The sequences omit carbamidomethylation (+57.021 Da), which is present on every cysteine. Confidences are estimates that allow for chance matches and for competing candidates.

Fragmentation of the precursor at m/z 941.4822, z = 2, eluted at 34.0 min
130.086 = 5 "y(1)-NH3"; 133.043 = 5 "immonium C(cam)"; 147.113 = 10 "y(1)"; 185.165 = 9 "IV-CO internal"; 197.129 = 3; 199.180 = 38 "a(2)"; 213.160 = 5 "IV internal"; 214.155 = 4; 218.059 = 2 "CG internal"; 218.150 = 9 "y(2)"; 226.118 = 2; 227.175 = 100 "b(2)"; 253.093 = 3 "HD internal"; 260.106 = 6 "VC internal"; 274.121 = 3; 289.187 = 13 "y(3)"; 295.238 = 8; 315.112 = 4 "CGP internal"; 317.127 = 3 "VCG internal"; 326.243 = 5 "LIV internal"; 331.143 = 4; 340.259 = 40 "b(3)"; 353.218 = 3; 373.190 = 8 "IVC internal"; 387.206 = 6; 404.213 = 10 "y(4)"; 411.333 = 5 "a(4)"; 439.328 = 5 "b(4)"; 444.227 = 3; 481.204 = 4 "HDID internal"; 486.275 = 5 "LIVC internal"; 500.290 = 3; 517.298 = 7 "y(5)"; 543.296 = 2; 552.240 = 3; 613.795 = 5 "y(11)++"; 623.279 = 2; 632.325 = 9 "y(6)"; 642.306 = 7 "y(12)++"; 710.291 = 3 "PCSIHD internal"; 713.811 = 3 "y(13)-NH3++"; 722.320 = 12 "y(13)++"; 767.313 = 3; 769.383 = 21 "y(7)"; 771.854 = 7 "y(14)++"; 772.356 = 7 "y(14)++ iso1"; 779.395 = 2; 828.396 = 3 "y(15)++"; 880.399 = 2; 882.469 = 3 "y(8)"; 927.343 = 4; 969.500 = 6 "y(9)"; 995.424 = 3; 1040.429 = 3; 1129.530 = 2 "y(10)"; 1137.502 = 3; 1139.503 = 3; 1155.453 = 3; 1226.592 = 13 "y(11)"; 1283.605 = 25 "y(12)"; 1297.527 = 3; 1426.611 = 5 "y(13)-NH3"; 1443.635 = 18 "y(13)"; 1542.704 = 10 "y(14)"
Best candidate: LLIVCGPCSIHDIDAAK (confidence 99%)
Modifications: only the fixed ones | Chemical formula: C81H136N22O25S2 | Calculated monoisotopic mass: 1880.9488 Da | Intensity explained: 86% | Bonds covered: 15 of 16 | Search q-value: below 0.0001 | Protein: Phospho-2-dehydro-3-deoxyheptonate aldolase (aroF, B6EGC3)

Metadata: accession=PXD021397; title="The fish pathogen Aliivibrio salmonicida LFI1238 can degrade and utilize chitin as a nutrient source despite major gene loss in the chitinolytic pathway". This sample is of Aliivibrio salmonicida LFI1238 origin. Sample details: strain: LFI1238; medium: minimal medium with 1% beta-chitin as sole carbon source; time: mid-exponential phase. The enzyme used for digestion was trypsin. Which instrument and fragmentation? Q Exactive and HCD.